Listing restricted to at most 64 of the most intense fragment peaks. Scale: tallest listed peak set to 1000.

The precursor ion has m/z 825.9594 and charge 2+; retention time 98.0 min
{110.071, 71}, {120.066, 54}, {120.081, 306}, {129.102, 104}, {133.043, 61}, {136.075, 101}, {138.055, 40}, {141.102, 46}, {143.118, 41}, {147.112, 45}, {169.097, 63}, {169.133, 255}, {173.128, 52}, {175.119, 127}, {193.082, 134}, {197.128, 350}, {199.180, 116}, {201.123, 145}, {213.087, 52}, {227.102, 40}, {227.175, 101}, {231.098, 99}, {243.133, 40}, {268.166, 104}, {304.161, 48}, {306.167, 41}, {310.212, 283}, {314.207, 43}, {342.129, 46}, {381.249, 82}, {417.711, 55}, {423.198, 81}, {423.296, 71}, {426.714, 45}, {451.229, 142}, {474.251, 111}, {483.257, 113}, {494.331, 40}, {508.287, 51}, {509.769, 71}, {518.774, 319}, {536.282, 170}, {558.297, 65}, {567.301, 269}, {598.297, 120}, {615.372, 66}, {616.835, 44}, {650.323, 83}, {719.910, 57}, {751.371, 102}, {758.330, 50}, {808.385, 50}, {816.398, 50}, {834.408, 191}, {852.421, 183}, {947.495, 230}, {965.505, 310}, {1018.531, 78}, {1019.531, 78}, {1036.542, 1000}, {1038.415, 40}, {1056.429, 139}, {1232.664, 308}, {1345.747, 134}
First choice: AVDHINTTIAPVLISS
Confidence: near certain, 99%
Competing matches: none found
Formula: C73H123N19O24; Matched intensity: 77%; Backbone bonds with an ion: 11 of 15; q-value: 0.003; Protein: phosphopyruvate hydratase (ENO2, A6QR19); Position in protein: 65-80; Termini: one end was not made by the enzyme
Peak assignments: H immonium (110.07), int(AP-CO) (141.10), a2 (143.12), int(AP) (169.10), int(PV-CO) (169.13), int(IS-CO) (173.13), y2 (193.08), int(PV) (197.13), int(LI-CO) (199.18), int(IS) (201.12), int(LI) (227.18), int(APV) (268.17), y3 (306.17), int(PVL) (310.21), int(LIS) (314.21), int(IAPV) (381.25), b8-H2O++ (417.71), b4 (423.20), int(PVLI) (423.30), b8++ (426.71), b9-H2O++ (474.25), b9++ (483.26), a5 (508.29), b10-H2O++ (509.77), b10++ (518.77), b5 (536.28), b11-H2O++ (558.30), b11++ (567.30), y6 (615.37), b12++ (616.84), b6 (650.32), b7 (751.37), b8-H2O (834.41), b8 (852.42), b9-H2O (947.50), b9 (965.51), b10-H2O (1018.53), b10-H2O iso1 (1019.53), b10 (1036.54), b12 (1232.66), b13 (1345.75)

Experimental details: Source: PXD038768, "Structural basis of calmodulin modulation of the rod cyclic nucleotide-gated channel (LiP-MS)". Organism(s): Bos taurus. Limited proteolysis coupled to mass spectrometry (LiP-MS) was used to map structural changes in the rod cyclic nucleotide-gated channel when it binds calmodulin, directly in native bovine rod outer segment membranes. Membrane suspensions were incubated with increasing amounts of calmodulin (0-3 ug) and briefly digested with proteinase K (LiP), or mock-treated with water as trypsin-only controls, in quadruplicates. The proteins were cleaved with trypsin. For these measurements the instrument was Orbitrap Exploris 480 and fragmentation was done by HCD.